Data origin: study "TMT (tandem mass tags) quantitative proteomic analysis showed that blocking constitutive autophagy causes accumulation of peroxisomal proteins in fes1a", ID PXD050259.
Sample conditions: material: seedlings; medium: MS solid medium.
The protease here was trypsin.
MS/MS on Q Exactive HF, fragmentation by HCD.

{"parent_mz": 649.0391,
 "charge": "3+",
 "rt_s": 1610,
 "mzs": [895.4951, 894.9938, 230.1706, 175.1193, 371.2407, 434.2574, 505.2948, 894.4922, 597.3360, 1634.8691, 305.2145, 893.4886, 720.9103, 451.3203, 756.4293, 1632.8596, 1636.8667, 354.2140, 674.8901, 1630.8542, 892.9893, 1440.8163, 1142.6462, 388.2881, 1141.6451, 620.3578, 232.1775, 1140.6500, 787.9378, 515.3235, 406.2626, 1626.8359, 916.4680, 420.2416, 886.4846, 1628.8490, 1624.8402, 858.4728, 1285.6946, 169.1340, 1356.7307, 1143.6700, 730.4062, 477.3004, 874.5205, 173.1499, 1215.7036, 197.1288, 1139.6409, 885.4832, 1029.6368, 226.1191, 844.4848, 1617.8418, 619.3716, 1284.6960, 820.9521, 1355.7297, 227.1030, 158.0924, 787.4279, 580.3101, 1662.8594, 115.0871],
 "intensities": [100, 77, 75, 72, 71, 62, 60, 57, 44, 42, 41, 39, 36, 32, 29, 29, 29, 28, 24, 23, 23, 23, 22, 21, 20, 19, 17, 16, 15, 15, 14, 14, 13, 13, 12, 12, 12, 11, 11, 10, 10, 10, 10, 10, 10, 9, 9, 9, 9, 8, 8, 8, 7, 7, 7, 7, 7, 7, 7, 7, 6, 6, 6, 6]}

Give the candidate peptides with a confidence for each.
(+304.21)-EAPQGEK(+304.21)PEPVR
Assignment confidence: 0.99

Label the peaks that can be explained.
158.0924 -> y1-NH3, 169.1340 -> PV-CO internal, 175.1193 -> y1, 197.1288 -> PV internal, 226.1191 -> PQ internal, 227.1030 -> PE internal, 305.2145 -> intact tag, 354.2140 -> y3-NH3, 371.2407 -> y3, 406.2626 -> a1, 434.2574 -> b1, 477.3004 -> a2, 505.2948 -> b2, 515.3235 -> y6^2, 580.3101 -> y5-NH3, 597.3360 -> y5, 619.3716 -> GEK(+304.21) internal, 674.8901 -> b7^2, 720.9103 -> y10^2, 730.4062 -> b4, 756.4293 -> y11^2, 787.4279 -> b5, 787.9378 -> b9^2, 844.4848 -> PQGEK(+304.21) internal, 916.4680 -> b6, 1029.6368 -> y6, 1141.6451 -> y7-NH3, 1142.6462 -> y7-NH3+i, 1215.7036 -> y8, 1440.8163 -> y10

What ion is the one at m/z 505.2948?
m/z 505.2948 = b2; the first 2 residues (EA), charge 1+.